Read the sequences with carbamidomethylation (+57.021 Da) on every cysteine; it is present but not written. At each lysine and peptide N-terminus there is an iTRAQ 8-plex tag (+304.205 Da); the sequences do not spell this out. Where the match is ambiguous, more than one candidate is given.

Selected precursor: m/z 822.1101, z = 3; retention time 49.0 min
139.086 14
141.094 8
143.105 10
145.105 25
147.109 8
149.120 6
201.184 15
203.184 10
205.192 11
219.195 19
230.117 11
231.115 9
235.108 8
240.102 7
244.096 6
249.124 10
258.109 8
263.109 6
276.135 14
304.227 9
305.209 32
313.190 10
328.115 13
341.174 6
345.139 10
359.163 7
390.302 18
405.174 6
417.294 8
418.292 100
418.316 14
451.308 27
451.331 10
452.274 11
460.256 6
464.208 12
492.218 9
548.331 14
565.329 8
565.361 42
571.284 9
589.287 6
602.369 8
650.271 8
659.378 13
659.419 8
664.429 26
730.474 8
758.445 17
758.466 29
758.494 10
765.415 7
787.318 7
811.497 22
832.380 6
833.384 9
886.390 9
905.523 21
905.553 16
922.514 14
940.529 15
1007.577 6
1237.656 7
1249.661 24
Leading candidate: LPSGVFTQDFQEFVNK - 99%
Elemental formula: C100[13C]14H174N26[15N]2O32; Calculated mass: 2463.3259 Da; Explained intensity: 43%; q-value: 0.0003; Protein: Dual specificity mitogen-activated protein kinase kinase 2 (MAP2K2, A0ABI8AQM9); Location: 333-348; Order not fixed by the main ion series: P2-V5, T7-D9, F10-Q11, N15-K16
Assignments: 305.209 intact tag | 345.139 int(TQD) | 390.302 a1 | 405.174 int(FQE) | 418.292 b1 | 548.331 y2-NH3 | 565.361 y2 | 664.429 y3 | 730.474 a5 | 758.466 b5 | 811.497 y4 | 905.553 b6 | 922.514 y5-H2O | 940.529 y5 | 1249.661 b9

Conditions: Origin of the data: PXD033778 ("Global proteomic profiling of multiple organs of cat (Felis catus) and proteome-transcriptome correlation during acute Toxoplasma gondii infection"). This one is from Felis catus. Recorded for this sample: time: 7 days post-infection. Proteins were subjected to digestion with trypsin. The instrument was TripleTOF 5600.